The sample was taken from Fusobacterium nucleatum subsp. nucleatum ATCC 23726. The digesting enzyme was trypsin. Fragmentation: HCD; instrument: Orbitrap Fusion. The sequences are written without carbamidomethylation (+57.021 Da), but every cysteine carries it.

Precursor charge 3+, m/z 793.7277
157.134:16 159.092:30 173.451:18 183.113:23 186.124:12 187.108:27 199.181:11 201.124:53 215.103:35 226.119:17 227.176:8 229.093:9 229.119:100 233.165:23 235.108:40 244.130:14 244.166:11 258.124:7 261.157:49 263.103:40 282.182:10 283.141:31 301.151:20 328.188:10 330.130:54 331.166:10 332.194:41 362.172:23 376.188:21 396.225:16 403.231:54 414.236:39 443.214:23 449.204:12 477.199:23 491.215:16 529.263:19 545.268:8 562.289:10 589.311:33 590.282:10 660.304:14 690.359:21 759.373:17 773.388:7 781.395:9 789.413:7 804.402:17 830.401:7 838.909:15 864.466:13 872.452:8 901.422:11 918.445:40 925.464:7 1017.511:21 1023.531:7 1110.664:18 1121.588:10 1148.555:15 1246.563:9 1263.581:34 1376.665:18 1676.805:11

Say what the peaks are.
immonium W: 159.092
int. GK: 186.124
int. DV-CO: 187.108
a2+: 201.124
int. DV: 215.103
int. NN: 229.093
b2+: 229.119
int. DF-CO: 235.108
y2-NH3+: 244.130
int. WA: 258.124
y2+: 261.157
int. DF: 263.103
int. N(+0.98)GK: 301.151
b3+: 328.188
int. DVD: 330.130
y3+: 332.194
int. VDF: 362.172
int. DFI: 376.188
y4+: 403.231
int. IN(+0.98)GK: 414.236
b4+: 443.214
int. DVDF: 477.199
int. DFIN(+0.98): 491.215
a5+: 562.289
y5+: 589.311
b5+: 590.282
y6+: 690.359
y14++: 781.395
y7+: 804.402
y15-NH3++: 830.401
y15++: 838.909
y8-NH3+: 901.422
y8+: 918.445
y9+: 1017.511
y10+: 1148.555
y11-NH3+: 1246.563
y11+: 1263.581
y12+: 1376.665
y15+: 1676.805

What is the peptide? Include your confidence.
IDVDFIN(+0.98)GKIDMVNNTWAANK
Estimated probability: 0.99

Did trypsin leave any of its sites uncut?
Uncut after K9; total 1.

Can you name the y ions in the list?
y2, y3, y4, y5, y6, y7, y8, y9, y10, y11, y12, y14 and y15.

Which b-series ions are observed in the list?
b2, b3, b4 and b5.

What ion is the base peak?
m/z 229.119, ion b2+, the first 2 residues (ID), charge 1+.